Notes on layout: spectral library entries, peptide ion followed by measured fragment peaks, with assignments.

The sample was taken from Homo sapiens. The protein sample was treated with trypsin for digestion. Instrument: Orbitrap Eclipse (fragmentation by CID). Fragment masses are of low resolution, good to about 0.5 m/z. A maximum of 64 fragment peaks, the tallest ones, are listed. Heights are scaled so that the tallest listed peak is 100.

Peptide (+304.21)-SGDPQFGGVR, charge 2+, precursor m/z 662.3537
392.2 2 b1
445.2 2
450.3 2
451.2 2
476.2 1
517.9 4
532.3 4
547.4 8 b3-NH3
548.3 5
554.1 1
562.3 3
563.3 5
564.3 83 b3
565.3 12 b3 isotope
603.5 4
604.2 2
608.2 1
610.0 1
612.8 4
619.4 2
626.2 2
627.1 9
630.0 2
630.9 4
634.4 2
639.4 13
640.5 7
641.4 2
644.4 5
645.4 3
648.4 2
650.4 2
653.1 4
653.8 2
682.8 3
690.3 4
691.7 3
715.8 2
718.5 6
760.4 100 y7
761.4 25 y7 isotope
762.4 1
766.4 2
771.0 3
789.3 2
797.6 2
862.4 1
905.6 3
915.2 2
931.4 2
932.4 2
933.4 2
936.4 2
1149.5 2 b9
1150.4 1 b9 isotope
1162.5 4
1163.5 6
1164.5 4
1165.5 5
1166.4 7
1167.5 8
1168.5 11
1169.5 9
1170.5 2
Chance of being right: 0.90